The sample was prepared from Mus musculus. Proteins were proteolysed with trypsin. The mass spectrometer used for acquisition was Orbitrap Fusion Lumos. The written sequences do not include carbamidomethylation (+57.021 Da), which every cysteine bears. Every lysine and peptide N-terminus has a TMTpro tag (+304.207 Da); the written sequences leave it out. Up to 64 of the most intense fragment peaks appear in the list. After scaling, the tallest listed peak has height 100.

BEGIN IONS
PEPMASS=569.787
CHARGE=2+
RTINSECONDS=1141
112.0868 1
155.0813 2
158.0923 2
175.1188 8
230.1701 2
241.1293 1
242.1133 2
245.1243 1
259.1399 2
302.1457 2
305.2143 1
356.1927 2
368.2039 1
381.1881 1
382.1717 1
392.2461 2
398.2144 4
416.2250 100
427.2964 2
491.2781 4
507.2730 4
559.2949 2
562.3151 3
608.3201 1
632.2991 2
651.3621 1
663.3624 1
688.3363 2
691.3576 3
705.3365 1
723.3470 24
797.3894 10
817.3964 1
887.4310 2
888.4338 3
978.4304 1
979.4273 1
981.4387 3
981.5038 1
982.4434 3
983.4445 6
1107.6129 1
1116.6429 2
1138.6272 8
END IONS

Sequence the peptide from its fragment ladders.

Charge 2+ and m/z 569.787 put the neutral mass of the precursor at 1137.559 Da.

y fragments, read from the C-terminus, starting with one water and one proton (19.018):
y1 175.1188: +156.1010 = R
y 416.2250: +241.1062 = a gap, left open
y 632.2991: +216.0741 = a gap that fits D + T, or E + S (order open)
From the last y ion up to MH+: 506.27 = a gap that fits A + M, or D + S, after taking off the terminal +304.21 (order open)

b ladder (N-terminus first), start = proton (1.007):
b1 392.2461: +391.2388 = S with the terminal +304.21
b2 507.2730: +115.0269 = D
b3 608.3201: +101.0471 = T
b4 723.3470: +115.0269 = D

Reading, N- to C-terminus: SDTD[241.1062]R (unresolved stretches are given as masses).

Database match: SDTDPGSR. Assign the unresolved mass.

- PGS: calculated 241.106, observed 241.1062
Total: 1137.559 Da calculated, 1137.559 Da from the precursor.

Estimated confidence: firm
Peaks accounted for:
416.2250 → y4
723.3470 → b4
175.1188 → y1
507.2730 → b2
398.2144 → y4-18
158.0923 → y1-17
302.1457 → y3-17
242.1133 → PGS internal
632.2991 → y6
392.2461 → b1
155.0813 → PG internal
608.3201 → b3
305.2143 → cleaved tag
245.1243 → y2-17
112.0868 → imm(R-17)
705.3365 → b4-18